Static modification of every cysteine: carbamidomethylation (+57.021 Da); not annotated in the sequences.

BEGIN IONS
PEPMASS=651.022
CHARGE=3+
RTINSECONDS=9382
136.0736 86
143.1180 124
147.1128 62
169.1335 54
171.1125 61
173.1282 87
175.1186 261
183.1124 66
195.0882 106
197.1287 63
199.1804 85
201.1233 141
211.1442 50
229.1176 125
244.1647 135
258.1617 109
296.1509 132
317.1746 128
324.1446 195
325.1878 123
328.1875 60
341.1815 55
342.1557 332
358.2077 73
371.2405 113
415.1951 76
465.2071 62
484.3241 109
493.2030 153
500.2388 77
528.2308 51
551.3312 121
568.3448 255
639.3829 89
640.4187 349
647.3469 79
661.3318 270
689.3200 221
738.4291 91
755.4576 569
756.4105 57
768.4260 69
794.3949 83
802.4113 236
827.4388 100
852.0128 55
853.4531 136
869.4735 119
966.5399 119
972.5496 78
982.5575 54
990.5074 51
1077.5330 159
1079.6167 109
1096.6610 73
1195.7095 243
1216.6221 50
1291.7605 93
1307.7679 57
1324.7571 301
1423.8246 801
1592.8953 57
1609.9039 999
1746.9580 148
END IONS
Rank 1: FGHWVEVLIDDRLPVR [0.99]
Modifications: none; Chemical formula: C91H139N25O23; Calculated monoisotopic mass: 1950.0476 Da; Explained intensity: 60%; Bond coverage: 11 of 15; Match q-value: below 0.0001; Precursor neutral mass: 1950.044 Da; Order taken from the database: F1-G2, L8-D10, P14-V15
Annotated peaks:
175.12 → y1
371.24 → y3
484.32 → y4
640.42 → y5
755.46 → y6
1096.66 → y9
1195.71 → y10
1324.76 → y11
1423.82 → y12
1609.90 → y13
1746.96 → y14
342.16 → b3
528.23 → b4
738.43 → y6-NH3
853.45 → y7-NH3
966.54 → y8-NH3
1079.62 → y9-NH3
1592.90 → y13-NH3
324.14 → b3-H2O
500.24 → a4
169.13 → int PV-CO
195.09 → int GH
197.13 → int PV
201.12 → int VE-CO
211.14 → int LP
229.12 → int VE
328.19 → int VEV
415.20 → int WVE

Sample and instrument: Sample organism: Schistosoma mansoni. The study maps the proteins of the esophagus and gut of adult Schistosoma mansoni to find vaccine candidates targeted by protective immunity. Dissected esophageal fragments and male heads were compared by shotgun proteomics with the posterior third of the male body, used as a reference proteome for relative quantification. Proteins were proteolysed with trypsin.